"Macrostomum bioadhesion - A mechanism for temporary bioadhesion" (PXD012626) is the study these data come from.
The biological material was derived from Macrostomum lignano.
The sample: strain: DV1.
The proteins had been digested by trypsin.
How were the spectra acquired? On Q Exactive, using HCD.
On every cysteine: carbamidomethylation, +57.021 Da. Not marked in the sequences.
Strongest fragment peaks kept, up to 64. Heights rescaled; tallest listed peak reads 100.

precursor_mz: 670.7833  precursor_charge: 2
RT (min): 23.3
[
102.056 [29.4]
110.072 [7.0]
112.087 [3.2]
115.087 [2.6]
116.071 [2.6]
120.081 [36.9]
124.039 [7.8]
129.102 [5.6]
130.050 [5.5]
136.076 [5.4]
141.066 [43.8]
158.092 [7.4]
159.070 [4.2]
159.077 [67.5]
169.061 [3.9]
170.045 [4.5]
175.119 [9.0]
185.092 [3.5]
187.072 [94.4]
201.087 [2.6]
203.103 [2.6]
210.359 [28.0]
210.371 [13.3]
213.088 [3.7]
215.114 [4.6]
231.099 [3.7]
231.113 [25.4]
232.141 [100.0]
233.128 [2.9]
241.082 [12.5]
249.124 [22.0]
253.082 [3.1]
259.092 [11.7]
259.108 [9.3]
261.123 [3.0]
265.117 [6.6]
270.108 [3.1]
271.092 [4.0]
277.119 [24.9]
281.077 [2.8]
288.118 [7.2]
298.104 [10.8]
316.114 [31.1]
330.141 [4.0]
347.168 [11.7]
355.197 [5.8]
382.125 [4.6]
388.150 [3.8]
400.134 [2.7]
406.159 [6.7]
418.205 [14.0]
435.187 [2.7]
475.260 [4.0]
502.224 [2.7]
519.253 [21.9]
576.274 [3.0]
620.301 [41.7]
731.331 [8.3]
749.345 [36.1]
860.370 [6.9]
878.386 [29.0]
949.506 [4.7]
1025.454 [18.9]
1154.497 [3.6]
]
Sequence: GEEFEETTADGR (confidence 99%)
Elemental formula: C54H81N15O25; Bond coverage: 10 of 11; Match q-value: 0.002; Neutral mass: 1339.552 Da; Stretches of unproven order: G1-E2
Ion assignments: 232.141 is y2+, 187.072 is b2+, 159.077 is a2+, 620.301 is y6+, 120.081 is imm. F, 749.345 is y7+, 316.114 is b3+, 102.056 is imm. E, 878.386 is y8+, 277.119 is internal EF, 249.124 is internal EF-CO, 519.253 is y5+, 1025.454 is y9+, 418.205 is y4+, 241.082 is internal EE-H2O, 259.092 is internal EE, 347.168 is y3+, 298.104 is b3-H2O+, 259.108 is internal EF-H2O, 175.119 is y1+, 731.331 is y7-H2O+, 158.092 is y1-NH3+, 288.118 is a3+, 860.370 is y8-H2O+, 406.159 is internal EEF, 215.114 is y2-NH3+, 330.141 is y3-NH3+, 169.061 is b2-H2O+, 388.150 is internal EEF-H2O, 213.088 is internal ET-H2O, 231.099 is internal ET, 1154.497 is y10+, 185.092 is internal TT-H2O, 112.087 is imm. R-NH3, 502.224 is y5-NH3+, 203.103 is internal TT